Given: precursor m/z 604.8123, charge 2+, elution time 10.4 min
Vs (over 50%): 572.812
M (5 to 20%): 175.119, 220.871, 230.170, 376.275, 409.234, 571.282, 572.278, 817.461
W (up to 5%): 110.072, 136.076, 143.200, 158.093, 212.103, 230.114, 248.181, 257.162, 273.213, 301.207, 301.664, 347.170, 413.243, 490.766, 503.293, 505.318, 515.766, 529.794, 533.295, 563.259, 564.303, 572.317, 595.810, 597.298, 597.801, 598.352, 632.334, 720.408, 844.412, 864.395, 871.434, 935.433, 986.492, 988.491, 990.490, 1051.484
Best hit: (tmt)-AM(ox)EEGTAVR
Certainty: fairly high
Molecular formula: C46[13C]4H86N13[15N]O18S
Explained intensity: 60%
Order not fixed by the main ion series: M2-E3, G5-T6
Fragment ions:
- 158.093: y1-NH3
- 175.119: y1
- 230.170: whole tag
- 257.162: y2-NH3
- 273.213: a1
- 301.207: b1
- 503.293: y5
- 572.812: prec-CH4SO++
- 595.810: prec-H2O++
- 632.334: y6
- 844.412: y8-CH4SO
- 864.395: b6
- 871.434: b7-CH4SO
- 935.433: b7

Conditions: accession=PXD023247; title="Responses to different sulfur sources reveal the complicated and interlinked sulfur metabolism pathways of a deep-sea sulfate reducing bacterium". Organism: Oceanidesulfovibrio marinus. The peptides result from digestion with trypsin. Setup: Q Exactive Plus, HCD.